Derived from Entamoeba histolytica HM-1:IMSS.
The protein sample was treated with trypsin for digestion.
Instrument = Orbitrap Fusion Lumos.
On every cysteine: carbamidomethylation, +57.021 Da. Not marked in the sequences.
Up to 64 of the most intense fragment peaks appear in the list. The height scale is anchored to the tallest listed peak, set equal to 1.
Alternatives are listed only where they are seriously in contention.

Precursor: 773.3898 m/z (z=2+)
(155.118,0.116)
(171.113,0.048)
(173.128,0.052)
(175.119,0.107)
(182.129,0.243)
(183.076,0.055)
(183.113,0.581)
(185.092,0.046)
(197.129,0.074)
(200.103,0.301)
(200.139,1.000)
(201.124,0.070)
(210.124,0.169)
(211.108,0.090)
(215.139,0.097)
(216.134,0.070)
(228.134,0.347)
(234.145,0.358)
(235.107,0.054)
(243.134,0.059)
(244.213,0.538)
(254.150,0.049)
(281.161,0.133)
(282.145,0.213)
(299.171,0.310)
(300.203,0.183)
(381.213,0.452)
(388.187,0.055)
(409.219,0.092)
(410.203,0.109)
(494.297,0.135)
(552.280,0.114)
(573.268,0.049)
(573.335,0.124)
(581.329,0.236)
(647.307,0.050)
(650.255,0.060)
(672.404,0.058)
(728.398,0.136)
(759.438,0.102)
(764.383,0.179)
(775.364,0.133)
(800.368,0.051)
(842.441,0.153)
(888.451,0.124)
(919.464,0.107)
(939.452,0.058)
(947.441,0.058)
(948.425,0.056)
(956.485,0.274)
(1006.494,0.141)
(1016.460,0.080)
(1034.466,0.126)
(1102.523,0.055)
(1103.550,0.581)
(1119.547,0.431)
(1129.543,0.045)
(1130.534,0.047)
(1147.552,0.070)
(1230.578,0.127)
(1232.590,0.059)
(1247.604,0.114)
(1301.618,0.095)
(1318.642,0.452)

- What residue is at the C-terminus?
  K, that is, lysine.

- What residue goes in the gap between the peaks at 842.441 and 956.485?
  Taking the difference yields 114.044, in agreement with asparagine (N), residue mass 114.043.

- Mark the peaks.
  internal VA 171.113, internal SI-CO 173.128, internal SI-H2O 183.113, internal AQ 200.103, a(2) 200.139, internal SI 201.124, b(2)-H2O 210.124, b(2)-NH3 211.108, y(2)-H2O 216.134, b(2) 228.134, y(2) 234.145, internal FS 235.107, b(3)-H2O 281.161, b(3)-NH3 282.145, b(3) 299.171, y(3) 381.213, b(4)-H2O 409.219, b(4)-NH3 410.203, y(4) 494.297, b(5)-NH3 573.268, y(5) 581.329, y(6) 728.398, prec-H2O(2+) 764.383, b(7)-H2O 800.368, y(7) 842.441, y(8)-NH3 939.452, b(8)-H2O 947.441, b(8)-NH3 948.425, y(8) 956.485, b(9)-H2O 1034.466, y(9)-NH3 1102.523, y(9) 1119.547, b(10)-H2O 1147.552, y(10)-NH3 1230.578, y(10) 1247.604, y(11)-NH3 1301.618, y(11) 1318.642

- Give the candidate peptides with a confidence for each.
  #1 QVAQYNNFSIFSK: 0.99
Likely also present: M(+15.99)KEELQLLSEPSCSVGEVIR (3+, m/z 774.06): y(1) 175.119, y(5) 573.335, b(5) 647.307, y(6) 672.404, y(7) 759.438, b(6) 775.364, b(7) 888.451, y(8) 919.464, y(9) 1006.494, y(10) 1103.550, y(11) 1232.590